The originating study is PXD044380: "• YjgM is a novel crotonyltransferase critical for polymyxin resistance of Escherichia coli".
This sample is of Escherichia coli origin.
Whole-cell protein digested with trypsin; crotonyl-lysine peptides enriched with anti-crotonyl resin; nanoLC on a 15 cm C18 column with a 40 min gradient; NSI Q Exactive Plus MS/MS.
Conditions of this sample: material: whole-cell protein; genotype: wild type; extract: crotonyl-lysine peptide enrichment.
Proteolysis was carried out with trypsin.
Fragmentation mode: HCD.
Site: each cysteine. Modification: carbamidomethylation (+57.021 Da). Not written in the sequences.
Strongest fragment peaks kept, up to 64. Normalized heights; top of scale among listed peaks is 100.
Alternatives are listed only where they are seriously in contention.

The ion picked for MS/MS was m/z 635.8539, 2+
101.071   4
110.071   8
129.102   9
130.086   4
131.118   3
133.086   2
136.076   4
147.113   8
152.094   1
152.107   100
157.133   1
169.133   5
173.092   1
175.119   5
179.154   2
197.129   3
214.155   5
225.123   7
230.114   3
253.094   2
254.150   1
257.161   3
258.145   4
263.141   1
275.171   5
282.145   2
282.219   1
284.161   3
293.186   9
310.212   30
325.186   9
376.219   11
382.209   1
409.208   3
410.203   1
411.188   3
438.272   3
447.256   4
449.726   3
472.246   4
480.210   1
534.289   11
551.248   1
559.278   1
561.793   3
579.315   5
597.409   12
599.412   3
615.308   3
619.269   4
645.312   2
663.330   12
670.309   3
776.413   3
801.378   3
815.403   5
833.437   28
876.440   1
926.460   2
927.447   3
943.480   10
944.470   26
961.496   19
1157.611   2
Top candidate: LK[+68.0262]QGIESATQK
Confidence: 0.99
Next best: -
Modifications: crotonylation on K2; Molecular formula: C55H95N15O19; Calculated monoisotopic mass: 1269.6929 Da; Mass error: +0.3 ppm; Bonds covered: 10 of 10; Protein: Nucleotide-binding protein YajQ (yajQ, P0A8E9); Organism: Escherichia coli; Residues the ladder does not order: none
Ions assigned:
- 101.071: Q immonium
- 129.102: y1-H2O
- 130.086: y1-NH3
- 147.113: y1
- 173.092: int(AT)
- 230.114: int(TQ)
- 257.161: y2-H2O
- 258.145: y2-NH3
- 275.171: y2
- 282.219: a2
- 293.186: b2-NH3
- 310.212: b2
- 325.186: int(K[+68.0262]Q)
- 376.219: y3
- 382.209: int(K[+68.0262]QG)
- 438.272: b3
- 447.256: y4
- 472.246: y9-H2O²⁺
- 534.289: y5
- 579.315: y10²⁺
- 663.330: y6
- 776.413: y7
- 833.437: y8
- 943.480: y9-H2O
- 944.470: y9-NH3
- 961.496: y9
- 1157.611: y10